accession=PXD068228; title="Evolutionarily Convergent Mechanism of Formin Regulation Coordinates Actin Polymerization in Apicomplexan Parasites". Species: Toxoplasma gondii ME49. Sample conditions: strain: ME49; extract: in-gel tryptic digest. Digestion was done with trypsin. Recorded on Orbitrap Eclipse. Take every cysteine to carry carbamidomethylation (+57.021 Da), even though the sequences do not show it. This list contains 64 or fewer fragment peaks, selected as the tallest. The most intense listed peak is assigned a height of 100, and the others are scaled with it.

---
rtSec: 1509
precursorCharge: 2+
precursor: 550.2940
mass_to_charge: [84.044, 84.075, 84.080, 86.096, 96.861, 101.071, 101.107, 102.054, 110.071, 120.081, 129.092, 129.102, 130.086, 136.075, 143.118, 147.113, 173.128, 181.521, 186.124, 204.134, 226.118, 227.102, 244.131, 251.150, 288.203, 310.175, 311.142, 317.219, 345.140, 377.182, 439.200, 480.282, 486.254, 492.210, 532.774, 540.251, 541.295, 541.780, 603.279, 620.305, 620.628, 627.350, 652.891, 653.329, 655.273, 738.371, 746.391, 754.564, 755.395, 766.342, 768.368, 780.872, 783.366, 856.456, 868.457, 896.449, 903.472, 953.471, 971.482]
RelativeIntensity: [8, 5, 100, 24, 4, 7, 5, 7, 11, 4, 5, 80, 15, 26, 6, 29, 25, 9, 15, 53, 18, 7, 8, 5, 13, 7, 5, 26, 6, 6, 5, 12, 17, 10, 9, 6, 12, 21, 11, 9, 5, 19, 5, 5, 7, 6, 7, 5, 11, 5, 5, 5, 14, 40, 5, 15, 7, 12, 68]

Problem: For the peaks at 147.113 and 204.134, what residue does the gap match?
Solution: Delta = 57.021; match: glycine (G) (residue mass 57.021).

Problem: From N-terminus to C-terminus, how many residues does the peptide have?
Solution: Its length is 9 residues.

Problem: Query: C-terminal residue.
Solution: Lysine [K].

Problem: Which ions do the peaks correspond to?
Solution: 84.080 imm K-NH3, 129.102 y1-H2O+, 971.482 y8+, 204.134 y2+, 856.456 y7+, 147.113 y1+, 136.075 imm Y, 317.219 y3+, 86.096 imm L/I, 541.780 p-NH3++, 627.350 y5+, 226.118 b2-H2O+, 130.086 y1-NH3+, 186.124 y2-H2O+, 896.449 b7+, 783.366 b6+, 953.471 b8+, 480.282 y4+, 603.279 b5-NH3+, 492.210 int DTQF, 620.305 b5+, 84.044 imm Q-NH3, 244.131 b2+, 101.071 imm Q, 227.102 b2-NH3+, 345.140 int DTQ, 377.182 int TQF, 868.457 a7+, 101.107 a1+, 311.142 int FY, 439.200 int QFY, 766.342 b6-NH3+, 120.081 imm F

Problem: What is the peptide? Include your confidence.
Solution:
1. KDTQFYLGK - 99%